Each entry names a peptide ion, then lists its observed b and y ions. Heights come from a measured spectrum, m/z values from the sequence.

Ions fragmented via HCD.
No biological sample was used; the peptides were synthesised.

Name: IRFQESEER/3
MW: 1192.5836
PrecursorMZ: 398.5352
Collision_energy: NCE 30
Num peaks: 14
175.119 60 y_1+
260.622 4 y_4++
270.192 44 b_2+
273.163 2 b_4++
304.162 78 y_2+
337.685 1 b_5++
417.261 21 b_3+
433.204 52 y_3+
520.236 100 y_4+
540.757 31 y_8++
545.319 48 b_4+
649.279 36 y_5+
674.362 17 b_5+
777.337 2 y_6+

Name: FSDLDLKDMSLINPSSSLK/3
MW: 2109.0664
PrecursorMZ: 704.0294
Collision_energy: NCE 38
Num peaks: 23
147.113 15 y_1+
235.108 14 b_2+
260.197 10 y_2+
309.676 11 y_6++
347.229 12 y_3+
350.135 20 b_3+
434.261 17 y_4+
463.219 4 b_4+
521.293 19 y_5+
578.246 16 b_5+
618.346 100 y_6+
691.330 8 b_6+
732.389 58 y_7+
819.425 3 b_7+
845.473 22 y_8+
934.452 10 b_8+
958.557 4 y_9+
1045.589 7 y_10+
1152.524 9 b_10+
1176.629 4 y_11+
1265.608 4 b_11+
1291.656 6 y_12+
1419.751 1 y_13+

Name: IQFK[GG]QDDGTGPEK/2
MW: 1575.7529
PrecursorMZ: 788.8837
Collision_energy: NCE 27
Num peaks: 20
147.113 7 y_1+
242.150 63 b_2+
373.208 10 y_3+
389.218 11 b_3+
430.230 17 y_4+
531.277 5 y_5+
588.299 24 y_6+
594.778 8 y_10++
631.356 16 b_4+
668.312 100 y_11++
703.326 16 y_7+
732.342 29 y_12++
759.415 4 b_5+
818.353 32 y_8+
874.442 6 b_6+
946.411 55 y_9+
989.469 9 b_7+
1188.549 33 y_10+
1204.559 4 b_10+
1335.618 91 y_11+

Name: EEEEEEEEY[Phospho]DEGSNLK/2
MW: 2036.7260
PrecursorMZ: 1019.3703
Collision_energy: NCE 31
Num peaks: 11
259.092 100 b_2+
388.135 43 b_3+
517.178 15 b_4+
518.293 45 y_5+
647.336 20 y_6+
762.363 43 y_7+
1005.392 53 y_8+
1134.435 47 y_9+
1263.478 23 y_10+
1392.520 19 y_11+
1521.563 17 y_12+

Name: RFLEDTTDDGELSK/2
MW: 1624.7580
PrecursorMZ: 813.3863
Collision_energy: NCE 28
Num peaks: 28
147.113 43 y_1+
234.145 100 y_2+
304.177 2 b_2+
347.229 54 y_3+
417.261 6 b_3+
476.271 4 y_4+
533.293 65 y_5+
546.303 20 b_4+
547.243 3 b_9++
575.754 9 b_10++
640.276 9 b_11++
648.320 39 y_6+
661.330 58 b_5+
696.818 4 b_12++
740.334 9 b_13++
762.378 8 b_6+
763.347 6 y_7+
863.426 12 b_7+
864.395 6 y_8+
965.442 31 y_9+
978.453 54 b_8+
1080.469 8 y_10+
1093.480 75 b_9+
1150.501 19 b_10+
1279.544 96 b_11+
1392.628 44 b_12+
1469.664 5 y_13+
1479.660 26 b_13+

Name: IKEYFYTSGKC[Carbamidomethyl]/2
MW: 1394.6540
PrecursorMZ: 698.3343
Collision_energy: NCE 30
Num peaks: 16
179.048 54 y_1+
242.186 52 b_2+
307.143 23 y_2+
371.229 54 b_3+
534.292 7 b_4+
552.245 55 y_5+
609.314 5 b_10++
641.792 86 y_10++
715.308 57 y_6+
862.376 50 y_7+
945.472 5 b_7+
1025.440 57 y_8+
1089.525 4 b_9+
1154.482 100 y_9+
1217.620 11 b_10+
1282.577 9 y_10+